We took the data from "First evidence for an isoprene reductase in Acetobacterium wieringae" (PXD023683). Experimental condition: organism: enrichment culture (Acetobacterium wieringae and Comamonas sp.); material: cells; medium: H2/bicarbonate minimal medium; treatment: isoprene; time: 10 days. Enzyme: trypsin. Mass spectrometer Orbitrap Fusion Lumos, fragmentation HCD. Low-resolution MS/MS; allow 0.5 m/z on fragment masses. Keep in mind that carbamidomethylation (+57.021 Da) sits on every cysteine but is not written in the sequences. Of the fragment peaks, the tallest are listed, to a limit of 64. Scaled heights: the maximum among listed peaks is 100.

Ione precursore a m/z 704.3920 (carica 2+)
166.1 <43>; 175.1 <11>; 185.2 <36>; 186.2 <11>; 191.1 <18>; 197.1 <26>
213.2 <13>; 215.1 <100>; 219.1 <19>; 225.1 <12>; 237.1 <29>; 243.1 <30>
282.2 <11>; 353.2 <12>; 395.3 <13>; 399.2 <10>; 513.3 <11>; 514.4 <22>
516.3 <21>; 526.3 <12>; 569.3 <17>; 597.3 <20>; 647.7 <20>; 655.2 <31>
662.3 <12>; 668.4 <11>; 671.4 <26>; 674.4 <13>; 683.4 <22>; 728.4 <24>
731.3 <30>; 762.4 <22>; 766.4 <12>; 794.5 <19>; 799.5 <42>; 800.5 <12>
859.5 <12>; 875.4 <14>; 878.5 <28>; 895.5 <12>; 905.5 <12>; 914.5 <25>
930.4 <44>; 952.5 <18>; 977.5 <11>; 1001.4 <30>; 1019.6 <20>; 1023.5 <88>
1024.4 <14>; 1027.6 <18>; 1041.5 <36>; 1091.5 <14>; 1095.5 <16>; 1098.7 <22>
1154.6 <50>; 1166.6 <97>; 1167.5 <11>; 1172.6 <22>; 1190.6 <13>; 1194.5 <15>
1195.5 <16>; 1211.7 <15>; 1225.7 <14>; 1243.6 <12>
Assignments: 175.1 is y_1 +R, 399.2 is y_3 +SH, 569.3 is y_5 +GL, 668.4 is y_6 +V, 799.5 is y_7 +M, 914.5 is y_8 +D, 1027.6 is y_9 +L, 514.4 is y_9++, 1098.7 is y_10 +A, 1211.7 is y_11 +L, 655.2 is y_12++ +P, 197.1 is b_2 +VP, 878.5 is b_9-H2O, 282.2 is a_3, 353.2 is a_4, 800.5 is y_7 13C
Hits:
1. VPLALDMVGLSHR - 99%
Theoretical neutral mass: 1406.7704 Da; Precursor mass error: -0.7 ppm; Intensity explained: 21%; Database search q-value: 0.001